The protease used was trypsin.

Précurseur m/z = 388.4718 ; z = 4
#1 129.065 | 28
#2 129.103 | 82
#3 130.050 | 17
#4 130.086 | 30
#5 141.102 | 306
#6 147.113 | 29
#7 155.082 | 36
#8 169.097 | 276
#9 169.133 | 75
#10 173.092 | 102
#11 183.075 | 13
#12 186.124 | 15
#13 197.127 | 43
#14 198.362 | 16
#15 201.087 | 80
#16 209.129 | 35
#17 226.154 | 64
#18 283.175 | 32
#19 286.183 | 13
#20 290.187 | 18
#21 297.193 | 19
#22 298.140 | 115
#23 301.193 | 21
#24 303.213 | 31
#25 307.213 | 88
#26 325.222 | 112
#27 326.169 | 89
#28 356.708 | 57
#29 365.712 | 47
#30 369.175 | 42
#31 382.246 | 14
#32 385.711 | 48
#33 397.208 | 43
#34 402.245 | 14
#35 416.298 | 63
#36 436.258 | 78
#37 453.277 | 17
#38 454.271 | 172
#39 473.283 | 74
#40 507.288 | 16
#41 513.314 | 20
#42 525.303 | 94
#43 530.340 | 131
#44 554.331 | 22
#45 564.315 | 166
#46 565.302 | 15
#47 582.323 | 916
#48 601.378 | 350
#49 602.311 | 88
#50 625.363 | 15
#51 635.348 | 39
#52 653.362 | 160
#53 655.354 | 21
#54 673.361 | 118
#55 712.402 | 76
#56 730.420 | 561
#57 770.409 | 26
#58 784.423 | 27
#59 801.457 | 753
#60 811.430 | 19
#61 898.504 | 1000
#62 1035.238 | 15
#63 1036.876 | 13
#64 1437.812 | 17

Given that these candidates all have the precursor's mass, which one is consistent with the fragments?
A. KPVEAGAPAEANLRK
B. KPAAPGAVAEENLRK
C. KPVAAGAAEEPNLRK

Choice A, KPVEAGAPAEANLRK. A count of matched b and y ions gives 15 for A, 6 for B and 6 for C.

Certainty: 0.99
Fragment ions: y8 at 898.504, b6 at 582.323, y7 at 801.457, y6 at 730.420, y5 at 601.378, AP-CO internal at 141.102, AP internal at 169.097, b6-H2O at 564.315, b7 at 653.362, y4 at 530.340, PAE internal at 298.140, b3 at 325.222, EA-CO internal at 173.092, b5 at 525.303, PVE internal at 326.169, b3-H2O at 307.213, y1-H2O at 129.103, EA internal at 201.087, b4-H2O at 436.258, y6-H2O at 712.402, PV-CO internal at 169.133, b2 at 226.154, y3 at 416.298, y6-H2O 2+ at 356.708, y6 2+ at 365.712, PV internal at 197.127, PVEA internal at 397.208, APAE internal at 369.175, b7-H2O at 635.348, b2-NH3 at 209.129, y2 at 303.213, y1-NH3 at 130.086, y1 at 147.113, AG internal at 129.065, y7-NH3 at 784.423, a6 at 554.331, y5 2+ at 301.193, y4-NH3 at 513.314, b5-H2O at 507.288, a7 at 625.363, b6-NH3 at 565.302, EA-H2O internal at 183.075